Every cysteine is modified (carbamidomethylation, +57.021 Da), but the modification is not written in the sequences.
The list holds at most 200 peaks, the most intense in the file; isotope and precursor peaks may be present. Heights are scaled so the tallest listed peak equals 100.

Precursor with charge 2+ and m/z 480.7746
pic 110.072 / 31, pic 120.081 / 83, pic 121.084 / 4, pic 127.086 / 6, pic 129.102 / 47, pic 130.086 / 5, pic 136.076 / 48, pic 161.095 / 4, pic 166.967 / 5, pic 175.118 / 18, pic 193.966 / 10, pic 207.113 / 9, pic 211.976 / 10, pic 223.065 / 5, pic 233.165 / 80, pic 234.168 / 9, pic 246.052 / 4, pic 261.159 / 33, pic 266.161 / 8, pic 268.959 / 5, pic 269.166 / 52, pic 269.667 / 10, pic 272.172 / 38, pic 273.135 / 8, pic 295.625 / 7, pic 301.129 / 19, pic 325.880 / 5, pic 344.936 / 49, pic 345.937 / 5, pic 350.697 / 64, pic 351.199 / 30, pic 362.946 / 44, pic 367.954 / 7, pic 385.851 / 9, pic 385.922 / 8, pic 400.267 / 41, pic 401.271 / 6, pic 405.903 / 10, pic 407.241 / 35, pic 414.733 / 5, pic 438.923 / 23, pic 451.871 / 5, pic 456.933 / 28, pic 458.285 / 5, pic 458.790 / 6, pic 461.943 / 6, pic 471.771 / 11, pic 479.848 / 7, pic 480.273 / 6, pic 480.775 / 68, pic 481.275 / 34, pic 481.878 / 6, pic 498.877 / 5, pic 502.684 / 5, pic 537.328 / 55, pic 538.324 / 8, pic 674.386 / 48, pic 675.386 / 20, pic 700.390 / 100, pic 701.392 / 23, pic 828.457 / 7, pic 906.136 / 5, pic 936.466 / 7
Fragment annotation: 175.118 [y1] | 272.172 [y2] | 400.267 [y3] | 537.328 [y4] | 269.166 [y4^2] | 700.390 [y5] | 350.697 [y5^2] | 407.241 [y6^2] | 261.159 [b2] | 233.165 [a2] | 471.771 [p-H2O^2] | 480.775 [p^2] | 266.161 [internal HK] | 273.135 [internal YH-CO] | 301.129 [internal YH] | 110.072 [immonium H] | 120.081 [immonium F] | 136.076 [immonium Y] | 121.084 [immonium F isotope] | 234.168 [a2 isotope] | 269.667 [y4^2 isotope] | 351.199 [y5^2 isotope] | 401.271 [y3 isotope] | 481.275 [p^2 isotope] | 701.392 [y5 isotope]
Proposed peptide: FLYHKPR (high, 99%)
Modified residues: none; Formula: C47H69N13O9; Theoretical neutral mass: 959.5341 Da; Intensity explained: 66%; Cleavages seen: 6 of 6; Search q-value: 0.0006; From protein: Protein AMBP (AMBP, E1CJT2); Position in protein: 107-113; Species: Felis catus

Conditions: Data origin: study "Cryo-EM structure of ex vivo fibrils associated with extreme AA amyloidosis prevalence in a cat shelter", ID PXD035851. Material from Felis catus was analysed. AA amyloid fibrils were extracted post-mortem from the kidney of a domestic short hair cat that died of renal failure in a shelter with high AA amyloidosis prevalence. The fibril extract was analysed by cryo-EM for structure and by LC-MS/MS to identify the fibril protein (serum amyloid A). There is a single proteomics run and no comparison groups. Experimental condition: strain: domestic short hair; material: kidney; health: AA amyloidosis with renal failure; setting: animal shelter. For digestion, trypsin was used. Fragment spectra were generated by HCD and measured on Q Exactive.